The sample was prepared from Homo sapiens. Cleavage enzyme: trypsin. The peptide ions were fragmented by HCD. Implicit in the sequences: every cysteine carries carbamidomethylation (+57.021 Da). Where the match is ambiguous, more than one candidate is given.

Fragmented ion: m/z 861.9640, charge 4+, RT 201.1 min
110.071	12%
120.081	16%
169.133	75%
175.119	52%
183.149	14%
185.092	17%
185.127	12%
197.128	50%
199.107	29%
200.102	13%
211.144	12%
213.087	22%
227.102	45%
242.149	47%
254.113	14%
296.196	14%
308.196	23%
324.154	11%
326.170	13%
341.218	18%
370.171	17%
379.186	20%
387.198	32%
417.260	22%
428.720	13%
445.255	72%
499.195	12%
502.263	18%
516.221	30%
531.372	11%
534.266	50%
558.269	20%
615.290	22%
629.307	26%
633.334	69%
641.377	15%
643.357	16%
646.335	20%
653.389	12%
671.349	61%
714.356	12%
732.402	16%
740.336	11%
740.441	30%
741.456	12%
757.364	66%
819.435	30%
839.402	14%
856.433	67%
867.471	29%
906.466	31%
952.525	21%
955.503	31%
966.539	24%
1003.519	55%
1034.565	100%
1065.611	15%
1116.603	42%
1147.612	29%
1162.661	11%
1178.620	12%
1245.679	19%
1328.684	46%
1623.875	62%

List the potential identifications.
1) LQVGCAQVVPVPEPPLHPVVPDLPSSVVFPDR, probability 99%

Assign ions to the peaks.
y1 175.119
y3 387.198
y4 534.266
y5 633.334
y6 732.402
y7 819.435
y8 906.466
y9 1003.519
y9^2+ 502.263
y10 1116.603
y12 1328.684
y15 1623.875
y19^2+ 1034.565
y21^2+ 1147.612
y23^2+ 1245.679
b2 242.149
b3 341.218
b5 558.269
b6 629.307
b7 757.364
b8 856.433
b9 955.503
y3-NH3 370.171
b7-NH3 740.336
b8-NH3 839.402
int. VP-CO 169.133
int. PL-CO 183.149
int. PS 185.092
int. VP 197.128
int. PE-CO 199.107
int. AQ 200.102
int. PL 211.144
int. PD 213.087
int. PE 227.102
int. VVP 296.196
int. PPL 308.196
int. PEP 324.154
int. VPE 326.170
int. PPLH 445.255
int. PPLHPV 641.377
int. PEPPLH 671.349
H immonium 110.071
F immonium 120.081

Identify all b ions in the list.
b2, b3, b5, b6, b7, b8 and b9.

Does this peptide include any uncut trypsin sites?
No.

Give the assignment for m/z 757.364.
At m/z 757.364 the ion is b7, which denotes the first 7 residues (LQVGCAQ), charge 1+.